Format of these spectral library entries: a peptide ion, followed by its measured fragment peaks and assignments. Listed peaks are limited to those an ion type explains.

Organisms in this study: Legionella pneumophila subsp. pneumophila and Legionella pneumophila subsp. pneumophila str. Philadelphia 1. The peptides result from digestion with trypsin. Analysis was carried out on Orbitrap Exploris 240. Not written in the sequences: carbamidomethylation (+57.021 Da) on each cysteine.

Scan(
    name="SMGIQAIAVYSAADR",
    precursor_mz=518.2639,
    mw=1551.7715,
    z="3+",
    peakList=[(136.076, 100, "immonium Y"), (143.082, 25, "AA internal"), (143.118, 15, "GI-CO internal"), (158.092, 7, "y(1)-NH3"), (171.113, 11, "GI internal"), (175.118, 42, "y(1)"), (181.096, 7, "y(3)²⁺"), (191.084, 22, "a(2)"), (219.080, 10, "b(2)"), (230.116, 6, "SAA internal"), (273.117, 8, "y(2)-NH3"), (299.172, 10, "GIQ internal"), (344.155, 10, "y(3)-NH3"), (361.186, 17, "y(3)"), (370.207, 11, "GIQA internal"), (432.221, 23, "y(4)"), (570.270, 14, "b(6)-H2O"), (588.280, 15, "b(6)"), (682.315, 59, "y(6)"), (701.362, 5, "b(7)"), (754.403, 9, "b(8)-H2O"), (781.385, 21, "y(7)"), (852.421, 30, "y(8)"), (965.501, 8, "y(9)")]
)
Probability: 0.99

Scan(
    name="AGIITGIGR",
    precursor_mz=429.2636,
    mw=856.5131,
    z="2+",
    peakList=[(129.066, 4, "b(2)"), (158.092, 4, "y(1)-NH3"), (175.119, 15, "y(1)"), (214.154, 4, "a(3)"), (215.114, 5, "y(2)-NH3"), (232.140, 7, "y(2)"), (242.150, 33, "b(3)"), (272.161, 3, "ITG internal"), (345.222, 3, "y(3)"), (402.245, 41, "y(4)"), (503.302, 100, "y(5)"), (598.365, 5, "y(6)-H2O"), (616.381, 75, "y(6)"), (729.460, 3, "y(7)"), (786.475, 5, "y(8)")]
)
Probability: 0.99

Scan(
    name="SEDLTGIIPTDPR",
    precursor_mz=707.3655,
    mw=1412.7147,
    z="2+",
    peakList=[(159.076, 2, "TG internal"), (175.119, 5, "y(1)"), (189.087, 7, "a(2)"), (201.123, 4, "DL-CO internal"), (215.139, 2, "LT internal"), (217.082, 11, "b(2)"), (229.118, 2, "DL internal"), (245.077, 1, "ED internal"), (255.144, 2, "y(2)-NH3"), (272.171, 100, "y(2)"), (312.158, 2, "DLT-H2O internal"), (314.095, 2, "b(3)-H2O"), (314.136, 1, "PTD internal"), (330.166, 2, "DLT internal"), (332.108, 30, "b(3)"), (385.245, 1, "LTGI internal"), (387.187, 2, "DLTG internal"), (445.194, 4, "b(4)"), (528.227, 2, "b(5)-H2O"), (546.241, 3, "b(5)"), (568.275, 2, "y(5)-NH3"), (575.263, 1, "a(6)"), (585.302, 24, "y(5)"), (603.262, 5, "b(6)"), (688.348, 2, "a(7)"), (698.381, 16, "y(6)"), (716.344, 4, "b(7)"), (811.461, 5, "y(7)"), (868.488, 19, "y(8)"), (969.536, 17, "y(9)"), (1082.617, 1, "y(10)"), (1197.650, 3, "y(11)")]
)
Probability: 0.99